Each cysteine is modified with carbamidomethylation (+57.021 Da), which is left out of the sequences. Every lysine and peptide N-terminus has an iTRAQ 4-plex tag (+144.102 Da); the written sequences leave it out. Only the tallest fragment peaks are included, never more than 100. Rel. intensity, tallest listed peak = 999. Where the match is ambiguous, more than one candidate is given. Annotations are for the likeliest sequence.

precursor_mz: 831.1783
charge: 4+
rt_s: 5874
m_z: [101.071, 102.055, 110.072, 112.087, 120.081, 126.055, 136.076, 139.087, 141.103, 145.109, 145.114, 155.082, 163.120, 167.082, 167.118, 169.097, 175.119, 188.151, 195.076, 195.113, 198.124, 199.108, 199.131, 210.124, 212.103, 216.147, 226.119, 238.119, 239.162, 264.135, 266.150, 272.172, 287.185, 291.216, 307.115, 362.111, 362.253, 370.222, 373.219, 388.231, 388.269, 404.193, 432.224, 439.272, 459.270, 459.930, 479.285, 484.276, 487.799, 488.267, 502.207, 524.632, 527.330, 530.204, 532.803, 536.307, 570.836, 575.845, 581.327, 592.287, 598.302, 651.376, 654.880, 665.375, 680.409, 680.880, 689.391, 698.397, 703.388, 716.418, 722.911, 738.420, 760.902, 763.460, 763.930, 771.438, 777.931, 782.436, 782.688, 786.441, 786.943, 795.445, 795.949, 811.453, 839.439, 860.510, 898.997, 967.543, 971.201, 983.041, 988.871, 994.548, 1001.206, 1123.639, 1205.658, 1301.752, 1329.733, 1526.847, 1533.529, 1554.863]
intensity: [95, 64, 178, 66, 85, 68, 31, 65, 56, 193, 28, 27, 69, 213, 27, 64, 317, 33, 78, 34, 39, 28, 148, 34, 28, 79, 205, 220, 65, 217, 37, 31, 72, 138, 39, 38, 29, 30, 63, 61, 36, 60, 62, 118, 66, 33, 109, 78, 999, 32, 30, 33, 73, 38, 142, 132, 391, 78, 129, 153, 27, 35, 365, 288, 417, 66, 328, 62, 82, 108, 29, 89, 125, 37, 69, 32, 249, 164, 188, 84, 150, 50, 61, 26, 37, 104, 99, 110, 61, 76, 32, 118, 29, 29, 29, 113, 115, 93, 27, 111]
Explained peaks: imm. Q at 101.07, imm. R-NH3 at 112.09, int(PA-CO) at 141.10, whole tag at 145.11, int(PG) at 155.08, int(PP-CO) at 167.12, int(PA) at 169.10, y1 at 175.12, a1 at 188.15, int(PP) at 195.11, int(PQ-CO) at 198.12, b1 at 216.15, int(PQ) at 226.12, int(PPA) at 266.15, b2 at 287.19, int(PPS[+79.9663]) at 362.11, b3-H2O at 370.22, b3 at 388.23, y8^2 at 439.27, b4 at 459.27, y9-NH3^2 at 479.29, b9^2 at 484.28, y9^2 at 487.80, y5 at 527.33, int(PPS[+79.9663]PA) at 530.20, b10^2 at 532.80, y11-H3PO4^2 at 570.84, b11^2 at 581.33, y13-H3PO4^2 at 654.88, b13^2 at 665.38, b6 at 716.42, y7-NH3 at 763.46, b15^2 at 777.93, y8-NH3 at 860.51, b9 at 967.54, a13 at 1301.75, b13 at 1329.73, b15 at 1554.86
Call: AATATRPPGPPPAPQPPS[+79.9663]PAPS[+79.9663]PPPRPALAR, very high
Mods: phosphorylation on S18 and phosphorylation on S22
Formula: C140[13C]3H231N42[15N]O44P2
Theoretical neutral mass: 3320.6706 Da
Mass error: +4.0 ppm
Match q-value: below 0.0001
Neutral mass: 3320.684 Da
Order taken from the database: T5-R6, P7-G9, P12-A13, P14-Q15, P16-S22, P24-R26, P27-A30

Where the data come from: Sample organism: Mus musculus. Recorded for this sample: material: primary astrocytes; extract: singly phosphorylated peptides; fraction: 2. Protease used: trypsin. Instrument used: Q Exactive.